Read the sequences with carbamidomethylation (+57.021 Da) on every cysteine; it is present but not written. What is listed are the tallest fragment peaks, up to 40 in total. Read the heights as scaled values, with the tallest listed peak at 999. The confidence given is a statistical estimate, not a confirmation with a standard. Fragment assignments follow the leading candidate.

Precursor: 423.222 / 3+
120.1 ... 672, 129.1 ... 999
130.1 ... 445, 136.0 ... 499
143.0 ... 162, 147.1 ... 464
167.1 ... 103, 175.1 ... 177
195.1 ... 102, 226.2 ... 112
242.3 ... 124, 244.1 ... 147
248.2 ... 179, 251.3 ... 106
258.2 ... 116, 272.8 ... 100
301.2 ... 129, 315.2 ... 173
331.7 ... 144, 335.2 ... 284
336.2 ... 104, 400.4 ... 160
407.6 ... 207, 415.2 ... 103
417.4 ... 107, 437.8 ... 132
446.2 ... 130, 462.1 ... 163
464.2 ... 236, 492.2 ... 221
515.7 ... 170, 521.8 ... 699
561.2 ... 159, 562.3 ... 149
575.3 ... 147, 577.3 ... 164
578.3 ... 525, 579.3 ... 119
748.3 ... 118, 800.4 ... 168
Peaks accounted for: 129.1 y1-H2O, 136.0 imm Y, 147.1 y1, 242.3 b2, 248.2 y2, 335.2 y3, 417.4 prec-H2O+++, 464.2 y4, 561.2 b10++ or y5-NH3, 577.3 b5, 578.3 y5, 579.3 y5 isotope, 748.3 y7
Proposed sequence: IKYN(+0.98)GINESTK
Chance of being right: 0.98
Calculated mass: 1266.6456 Da
Share of listed intensity explained: 43%
Cleavages seen: 8 of 10
Residues whose order the peaks leave open: I1-K2, Y3-N4

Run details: Biological source: Plasmodium berghei anka. Sample conditions: strain: ANKA. MS2 resolution: low (0.5 m/z tolerance).